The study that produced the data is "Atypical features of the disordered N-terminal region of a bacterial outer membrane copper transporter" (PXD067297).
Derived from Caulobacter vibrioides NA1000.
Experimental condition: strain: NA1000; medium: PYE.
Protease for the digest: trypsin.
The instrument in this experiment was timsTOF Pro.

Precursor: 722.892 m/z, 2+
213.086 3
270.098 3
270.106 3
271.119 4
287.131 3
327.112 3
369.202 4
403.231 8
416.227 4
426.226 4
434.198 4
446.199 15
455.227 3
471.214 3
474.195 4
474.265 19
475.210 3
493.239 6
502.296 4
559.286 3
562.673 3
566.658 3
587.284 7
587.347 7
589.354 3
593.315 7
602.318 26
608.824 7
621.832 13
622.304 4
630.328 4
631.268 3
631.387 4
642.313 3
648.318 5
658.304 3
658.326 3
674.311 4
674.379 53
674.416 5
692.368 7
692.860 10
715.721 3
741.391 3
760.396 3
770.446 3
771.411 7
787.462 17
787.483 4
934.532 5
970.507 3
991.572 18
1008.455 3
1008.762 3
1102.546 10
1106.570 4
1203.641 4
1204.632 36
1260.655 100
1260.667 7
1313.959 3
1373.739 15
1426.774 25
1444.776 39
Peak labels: 403.231 y3 +VER; 474.265 y4 +A; 587.347 y5 +L; 674.379 y6 +S; 787.462 y7 +L; 934.532 y8 +F; 991.572 y9 +G; 1106.570 y10 +D; 1203.641 y11 +P; 602.318 y11^2; 1260.655 y12 +G; 1373.739 y13 +L; 658.326 b7; 771.411 b8 +L; 287.131 y2-17; 770.446 y7-17; 593.315 y11-18^2; 621.832 y12-18^2; 493.239 b6-18; 1444.776 parent; 213.086 internal PD; 270.106 internal GPD
Sequence: ALGPDGFLSLAVER, 0.65; AIGPDGFLSLAVER, 0.30
The I/L forms fit the peaks equally well.
Observed mass: 1443.769 Da